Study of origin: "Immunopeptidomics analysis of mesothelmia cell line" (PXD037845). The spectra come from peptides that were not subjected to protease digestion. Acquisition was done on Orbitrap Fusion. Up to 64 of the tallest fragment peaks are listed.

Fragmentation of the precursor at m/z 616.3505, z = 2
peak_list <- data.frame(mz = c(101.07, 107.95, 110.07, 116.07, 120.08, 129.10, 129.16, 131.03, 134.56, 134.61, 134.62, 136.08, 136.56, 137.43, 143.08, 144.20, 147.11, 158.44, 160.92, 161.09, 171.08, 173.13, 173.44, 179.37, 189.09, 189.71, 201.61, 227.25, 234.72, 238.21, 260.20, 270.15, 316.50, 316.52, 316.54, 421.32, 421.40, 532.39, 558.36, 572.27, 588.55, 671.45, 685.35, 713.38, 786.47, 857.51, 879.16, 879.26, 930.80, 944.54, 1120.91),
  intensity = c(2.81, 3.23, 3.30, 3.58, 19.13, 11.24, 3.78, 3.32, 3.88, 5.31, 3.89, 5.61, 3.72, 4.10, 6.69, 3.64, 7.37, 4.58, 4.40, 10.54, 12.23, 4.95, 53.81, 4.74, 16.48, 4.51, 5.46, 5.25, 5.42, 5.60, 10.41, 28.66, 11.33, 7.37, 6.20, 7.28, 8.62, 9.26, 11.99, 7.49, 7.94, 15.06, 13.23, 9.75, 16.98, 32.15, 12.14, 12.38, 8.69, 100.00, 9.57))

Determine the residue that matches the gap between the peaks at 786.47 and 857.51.
The residue mass of alanine (A) is 71.04, which matches the gap of 71.04.

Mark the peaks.
147.11 (y1), 260.20 (y2), 558.36 (y5), 671.45 (y6), 786.47 (y7), 857.51 (y8), 944.54 (y9), 189.09 (b2), 129.10 (y1-H2O), 171.08 (b2-H2O), 270.15 (b3-H2O), 161.09 (a2)

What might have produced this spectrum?
- STVSADLANLLK (prob. 99%)

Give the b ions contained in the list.
b2.

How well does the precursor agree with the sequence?
Calculated m/z: 616.3483; error: +3.6 ppm.

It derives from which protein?
Calcineurin-binding protein cabin-1 (CABIN1, Q9Y6J0), residues 999 to 1010.